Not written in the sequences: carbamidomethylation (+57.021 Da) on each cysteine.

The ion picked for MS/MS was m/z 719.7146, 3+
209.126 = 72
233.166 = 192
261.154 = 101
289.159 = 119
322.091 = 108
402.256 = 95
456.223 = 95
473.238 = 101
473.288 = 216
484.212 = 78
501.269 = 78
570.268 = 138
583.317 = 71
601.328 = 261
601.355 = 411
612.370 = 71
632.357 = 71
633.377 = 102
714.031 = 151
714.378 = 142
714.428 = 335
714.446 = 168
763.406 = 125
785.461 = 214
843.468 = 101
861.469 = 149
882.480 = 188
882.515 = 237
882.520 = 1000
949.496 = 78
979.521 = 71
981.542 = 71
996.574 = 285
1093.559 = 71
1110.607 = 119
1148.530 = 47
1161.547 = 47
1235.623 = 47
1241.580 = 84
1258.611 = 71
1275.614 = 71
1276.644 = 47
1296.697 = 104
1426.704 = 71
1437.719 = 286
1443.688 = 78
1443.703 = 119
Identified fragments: y2 +NR (289.159) | y4 +AL (473.288) | y6 +IQ (714.428) | y7 +A (785.461) | y8 +P (882.515) | y9 +N (996.574) | y10 +N (1110.607) | y11 +W (1296.697) | y13++ +TQ (763.406) | b10 (1161.547) | b11 +N (1275.614) | b13 +PA (1443.703) | y9-NH3 (979.521) | y10-NH3 (1093.559) | a2 (233.166) | parent-NH3+++ (714.031)
Match: IFNGSITQWNNPAIQALNR
P(correct): 99%
Modifications: none
Formula: C96H149N29O28
Precursor error: +4.3 ppm
Matched intensity: 36%
Backbone bonds with an ion: 9 of 18
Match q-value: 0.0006
Neutral mass: 2156.122 Da

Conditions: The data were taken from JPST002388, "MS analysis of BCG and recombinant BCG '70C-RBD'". The study checks expression of a recombinant fusion protein (MPB70 C-terminal region with the SARS-CoV-2 spike receptor-binding domain) in Mycobacterium bovis BCG. Culture filtrate and cell lysate of parental BCG and recombinant BCG 70C-RBD were separated by SDS-PAGE, and bands near 40 and 60 kDa were analysed by LC-MS/MS. Sample details: organism: Mycobacterium bovis BCG; medium: Sauton medium; extract: SDS-PAGE gel band, in-gel trypsin digest. Protease used: trypsin. MS instrument: TripleTOF 5600.